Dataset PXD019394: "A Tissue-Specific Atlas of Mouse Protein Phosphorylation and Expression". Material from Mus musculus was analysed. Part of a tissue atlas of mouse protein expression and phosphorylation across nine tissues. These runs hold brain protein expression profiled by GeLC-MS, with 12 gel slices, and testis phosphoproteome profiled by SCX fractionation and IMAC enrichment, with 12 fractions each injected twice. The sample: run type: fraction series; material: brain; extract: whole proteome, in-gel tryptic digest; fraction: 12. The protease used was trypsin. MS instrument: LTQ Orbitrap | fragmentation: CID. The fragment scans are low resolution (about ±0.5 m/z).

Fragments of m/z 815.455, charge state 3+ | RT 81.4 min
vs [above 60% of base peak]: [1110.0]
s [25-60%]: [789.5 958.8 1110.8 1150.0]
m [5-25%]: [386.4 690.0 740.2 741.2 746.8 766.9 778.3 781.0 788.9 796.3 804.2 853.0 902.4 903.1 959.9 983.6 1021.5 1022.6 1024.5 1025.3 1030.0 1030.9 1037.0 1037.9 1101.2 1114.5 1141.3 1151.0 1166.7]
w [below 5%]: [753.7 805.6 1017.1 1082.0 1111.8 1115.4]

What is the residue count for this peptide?
It contains 23 residues.

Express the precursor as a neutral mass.
(m/z − 1.00728) × 3 = 2443.343 Da.

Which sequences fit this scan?
  LLGNMIVIVLGHHLGKDFTPAAQ [99%]

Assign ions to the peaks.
{"690.0": "y13²⁺", "902.4": "y17²⁺", "958.8": "y18²⁺", "1024.5": "y19²⁺", "1110.0": "y21²⁺", "740.2": "y21³⁺", "1030.0": "b19²⁺", "1114.5": "b21²⁺", "1150.0": "b22²⁺"}

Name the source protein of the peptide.
Hemoglobin subunit beta-1 (Hbb-b1, P02088), residues 106 to 128 (shared; other genes: 3).

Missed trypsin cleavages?
1, C-terminal to K16.

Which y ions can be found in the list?
y13, y17, y18, y19 and y21.